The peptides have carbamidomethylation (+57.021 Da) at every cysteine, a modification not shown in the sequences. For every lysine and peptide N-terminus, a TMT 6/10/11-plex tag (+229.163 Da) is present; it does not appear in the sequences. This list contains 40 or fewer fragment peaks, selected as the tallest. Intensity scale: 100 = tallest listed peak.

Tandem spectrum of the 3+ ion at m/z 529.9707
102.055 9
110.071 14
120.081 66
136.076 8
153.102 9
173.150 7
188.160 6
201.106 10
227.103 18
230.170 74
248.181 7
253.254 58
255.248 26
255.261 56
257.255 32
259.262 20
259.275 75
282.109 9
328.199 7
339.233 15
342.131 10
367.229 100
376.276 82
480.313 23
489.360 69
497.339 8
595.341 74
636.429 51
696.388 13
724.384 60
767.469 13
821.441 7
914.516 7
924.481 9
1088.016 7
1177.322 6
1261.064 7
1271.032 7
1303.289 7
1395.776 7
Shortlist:
- HIDEPMFLK (prob. 99%)
Modified residues: only the fixed ones; Precursor error: +0.4 ppm; Matched intensity: 64%; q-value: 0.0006; From protein: Malic enzyme (MGAL_10B040490, A0A8B6DP52); Location: 513-521; Observed mass: 1586.890 Da
Matched peaks:
102.055  Imm-E
110.071  Imm-H
120.081  Imm-F
227.103  int(EP)
230.170  tag ion
339.233  a1+
342.131  int(DEP)
367.229  b1+
376.276  y1+
480.313  b2+
489.360  y2+
595.341  b3+
636.429  y3+
696.388  a4+
724.384  b4+
767.469  y4+
821.441  b5+

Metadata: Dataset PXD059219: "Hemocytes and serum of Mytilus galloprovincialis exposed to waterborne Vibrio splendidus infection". The sample was taken from Mytilus galloprovincialis. Hemolymph pools centrifuged into hemocytes and serum; urea/thiourea/CHAPS lysis, acetone precipitation, TCEP/IAA, trypsin digestion; TMT-10plex labelling (5 control, 5 infected), high-pH reversed-phase fractionation into 8 fractions; nanoLC-MS/MS on LTQ-Orbitrap Elite. Recorded for this sample: run type: fraction series; material: hemocytes; tmt mix: 5 control and 5 Vibrio splendidus infected pools; fraction: high pH fraction 5. Protease for the digest: trypsin. MS used: LTQ Orbitrap Elite.